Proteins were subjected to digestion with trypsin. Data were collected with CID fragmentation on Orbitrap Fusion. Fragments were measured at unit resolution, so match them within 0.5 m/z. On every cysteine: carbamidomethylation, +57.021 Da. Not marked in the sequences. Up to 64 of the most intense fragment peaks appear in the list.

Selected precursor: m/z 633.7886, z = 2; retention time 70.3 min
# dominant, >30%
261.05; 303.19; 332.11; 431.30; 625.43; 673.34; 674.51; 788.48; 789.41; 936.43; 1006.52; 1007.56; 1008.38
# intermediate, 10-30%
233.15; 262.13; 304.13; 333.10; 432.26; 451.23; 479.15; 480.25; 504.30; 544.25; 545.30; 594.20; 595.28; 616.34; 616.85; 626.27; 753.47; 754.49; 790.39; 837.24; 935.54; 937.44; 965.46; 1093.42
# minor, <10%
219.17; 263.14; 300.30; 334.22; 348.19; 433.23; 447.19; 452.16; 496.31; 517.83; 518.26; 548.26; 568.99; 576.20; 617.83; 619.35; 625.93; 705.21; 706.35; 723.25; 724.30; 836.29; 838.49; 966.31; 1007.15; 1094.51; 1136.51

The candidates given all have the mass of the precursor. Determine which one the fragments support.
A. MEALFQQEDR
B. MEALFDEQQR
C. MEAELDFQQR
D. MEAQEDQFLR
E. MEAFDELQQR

Answer: E, MEAFDELQQR.

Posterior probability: 0.99
Assigned peaks: 303.19 -> y(2) +QR; 431.30 -> y(3) +Q; 544.25 -> y(4) +L; 673.34 -> y(5) +E; 788.48 -> y(6) +D; 935.54 -> y(7) +F; 1006.52 -> y(8) +A; 261.05 -> b(2) +ME; 332.11 -> b(3) +A; 479.15 -> b(4) +F; 594.20 -> b(5) +D; 723.25 -> b(6) +E; 836.29 -> b(7) +L; 576.20 -> b(5)-H2O; 705.21 -> b(6)-H2O; 233.15 -> a(2); 451.23 -> a(4)